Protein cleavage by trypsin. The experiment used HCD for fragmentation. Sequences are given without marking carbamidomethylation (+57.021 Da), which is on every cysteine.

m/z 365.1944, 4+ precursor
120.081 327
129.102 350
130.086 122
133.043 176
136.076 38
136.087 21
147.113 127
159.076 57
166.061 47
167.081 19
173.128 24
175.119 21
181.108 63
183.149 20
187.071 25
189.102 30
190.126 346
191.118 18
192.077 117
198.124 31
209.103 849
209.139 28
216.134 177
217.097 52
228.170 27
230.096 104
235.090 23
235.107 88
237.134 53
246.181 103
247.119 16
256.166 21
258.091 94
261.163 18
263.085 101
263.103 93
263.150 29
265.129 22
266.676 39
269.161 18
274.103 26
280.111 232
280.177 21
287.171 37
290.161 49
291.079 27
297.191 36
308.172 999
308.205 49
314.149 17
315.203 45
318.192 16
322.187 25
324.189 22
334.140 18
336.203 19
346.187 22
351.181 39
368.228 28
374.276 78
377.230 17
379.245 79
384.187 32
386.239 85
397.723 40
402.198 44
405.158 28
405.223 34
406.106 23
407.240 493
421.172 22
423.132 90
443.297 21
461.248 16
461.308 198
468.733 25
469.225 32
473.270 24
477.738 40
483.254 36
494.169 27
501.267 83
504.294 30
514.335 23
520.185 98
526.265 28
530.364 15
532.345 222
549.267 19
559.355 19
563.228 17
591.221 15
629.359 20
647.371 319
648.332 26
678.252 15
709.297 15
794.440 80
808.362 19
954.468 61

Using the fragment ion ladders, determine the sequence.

The precursor's neutral mass is 1456.748 Da, given m/z 365.1944 and charge 4+.

y ladder as read from the C-terminus, with water plus a proton (19.018) as the base:
y1 147.113: +128.095 = K
y2 246.181: +99.068 = V
y3 374.276: +128.095 = K
y4 461.308: +87.032 = S
y5 532.345: +71.037 = A
y6 647.371: +115.026 = D
y7 794.440: +147.069 = F
y8 954.468: +160.028 = C(+57.02)
How far from the last y ion to MH+? 503.29 = a stretch of undetermined residues

Here is the b series, read from the N-terminus and starting from a proton (1.007):
b2 209.103: +208.096 = a gap (could be A + H, in either order)
b3 308.172: +99.069 = V
b4 407.240: +99.068 = V
b5 504.294: +97.054 = P

What the steps support is <gap 208.096>VVPCFDASKVK; they leave the rest open.

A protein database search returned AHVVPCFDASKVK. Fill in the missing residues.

AH accounts for the 208.096 gap (calc. 208.096).
Peptide mass: 1456.750 Da (calculated).

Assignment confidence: 0.99
Identified fragments:
- y1+, 147.113
- y2+, 246.181
- y3+, 374.276
- y4+, 461.308
- y5+, 532.345
- y5++, 266.676
- y6+, 647.371
- y6++, 324.189
- y7+, 794.440
- y7++, 397.723
- y8+, 954.468
- y8++, 477.738
- y9++, 526.265
- y9+++, 351.181
- b2+, 209.103
- b3+, 308.172
- b4+, 407.240
- b5+, 504.294
- y1-H2O+, 129.102
- y1-NH3+, 130.086
- y2-H2O+, 228.170
- y4-H2O+, 443.297
- y5-H2O+, 514.335
- y6-H2O+, 629.359
- y8-H2O++, 468.733
- y8-NH3++, 469.225
- b3-H2O+, 290.161
- a2+, 181.108
- a3+, 280.177
- a4+, 379.245
- int AS, 159.076
- int DA, 187.071
- int SK-H2O, 198.124
- int HV-CO, 209.139
- int SK, 216.134
- int PC-CO, 230.096
- int FD-CO, 235.107
- int HV, 237.134
- int PC, 258.091
- int FD, 263.103
- int ASK-H2O, 269.161
- int DAS, 274.103
- int ASK, 287.171
- int SKV-H2O, 297.191
- int SKV, 315.203
- int FDA, 334.140
- int HVV, 336.203
- int ASKV, 386.239
- int DASK, 402.198
- int PCF, 405.158
- int FDAS, 421.172
- int CFD, 423.132
- int CFDA, 494.169
- int PCFD, 520.185
- int PCFDA, 591.221
- int PCFDAS, 678.252
- imm F, 120.081
- imm C(cam), 133.043